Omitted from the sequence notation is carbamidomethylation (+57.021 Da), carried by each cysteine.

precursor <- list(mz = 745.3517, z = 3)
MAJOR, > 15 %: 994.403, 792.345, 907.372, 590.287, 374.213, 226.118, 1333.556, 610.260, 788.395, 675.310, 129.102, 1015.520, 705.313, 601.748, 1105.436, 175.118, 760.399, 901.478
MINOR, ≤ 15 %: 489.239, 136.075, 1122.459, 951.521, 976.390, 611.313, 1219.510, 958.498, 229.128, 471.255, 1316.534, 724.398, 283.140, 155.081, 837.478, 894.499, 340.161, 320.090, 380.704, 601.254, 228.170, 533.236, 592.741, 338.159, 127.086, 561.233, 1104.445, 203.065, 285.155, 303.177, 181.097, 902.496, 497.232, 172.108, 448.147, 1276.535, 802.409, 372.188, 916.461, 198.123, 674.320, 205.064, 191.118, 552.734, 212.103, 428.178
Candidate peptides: {"VKGADGM[+15.9949]ILGGPQSDSDTDAQR": 0.99}
Modifications: oxidation on M7; Formula: C89H148N28O37S; Theoretical neutral mass: 2233.0281 Da; Explained intensity: 87%; From protein: ATPase family gene 2 protein homolog A (AFG2A, Q8NB90); Protein positions: 195-216; Residues the ladder does not order: V1-K2, G3-D5, G6-M7
Identified fragments: 175.118: y1; 303.177: y2; 374.213: y3; 489.239: y4; 590.287: y5; 705.313: y6; 792.345: y7; 907.372: y8; 994.403: y9; 1122.459: y10; 1219.510: y11; 610.260: y11²⁺; 1276.535: y12; 1333.556: y13; 228.170: b2; 471.255: b5; 675.310: b7; 338.159: b7²⁺; 788.395: b8; 901.478: b9; 958.498: b10; 1015.520: b11; 976.390: y9-H2O; 1104.445: y10-H2O; 1105.436: y10-NH3; 552.734: y10-H2O²⁺; 601.254: y11-H2O²⁺; 601.748: y11-NH3²⁺; 1316.534: y13-NH3; 611.313: b7-CH4SO; 724.398: b8-CH4SO; 837.478: b9-CH4SO; 894.499: b10-CH4SO; 951.521: b11-CH4SO; 760.399: a8; 127.086: GP-CO internal; 155.081: GP internal; 198.123: PQ-CO internal; 203.065: SD internal; 205.064: GM[+15.9949] internal; 212.103: GGP internal; 226.118: PQ internal; 283.140: GPQ internal; 320.090: DGM[+15.9949] internal; 340.161: GGPQ internal; 372.188: KGAD internal; 428.178: PQSD internal

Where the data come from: Taxonomy: Homo sapiens. Experimental condition: clinical group: histologically normal; time: fetal; material: heart; extract: basic reversed-phase peptide fractionation; method: basic reversed-phase fractionation, LTQ Orbitrap Elite; fraction: 25. Digestion protease: trypsin. Peptides were fragmented with HCD.